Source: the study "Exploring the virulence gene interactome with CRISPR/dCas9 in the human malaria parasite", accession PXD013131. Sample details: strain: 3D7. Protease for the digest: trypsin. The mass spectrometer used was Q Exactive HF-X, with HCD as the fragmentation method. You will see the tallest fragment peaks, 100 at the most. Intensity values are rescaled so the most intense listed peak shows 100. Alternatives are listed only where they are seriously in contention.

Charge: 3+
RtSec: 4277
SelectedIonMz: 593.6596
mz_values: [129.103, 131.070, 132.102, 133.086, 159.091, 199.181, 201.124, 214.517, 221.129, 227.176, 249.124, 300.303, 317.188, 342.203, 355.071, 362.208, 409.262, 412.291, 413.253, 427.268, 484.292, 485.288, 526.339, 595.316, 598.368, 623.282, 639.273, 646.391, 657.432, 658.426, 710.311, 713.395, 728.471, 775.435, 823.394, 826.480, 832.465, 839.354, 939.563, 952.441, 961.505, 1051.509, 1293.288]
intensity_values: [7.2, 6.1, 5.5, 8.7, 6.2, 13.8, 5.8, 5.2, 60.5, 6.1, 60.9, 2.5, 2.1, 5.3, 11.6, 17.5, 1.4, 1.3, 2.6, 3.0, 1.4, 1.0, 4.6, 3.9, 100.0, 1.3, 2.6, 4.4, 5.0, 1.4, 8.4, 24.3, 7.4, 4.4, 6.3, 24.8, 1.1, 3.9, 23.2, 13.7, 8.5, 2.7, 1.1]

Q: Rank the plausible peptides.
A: LSGEHDALEVANKIGIL [0.99]

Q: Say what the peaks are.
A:
| m/z | ion |
|---|---|
| 132.102 | y1 |
| 657.432 | y6 |
| 728.471 | y7 |
| 201.124 | b2 |
| 639.273 | b6 |
| 710.311 | b7 |
| 823.394 | b8 |
| 952.441 | b9 |
| 1051.509 | b10 |
| 227.176 | y2-H2O |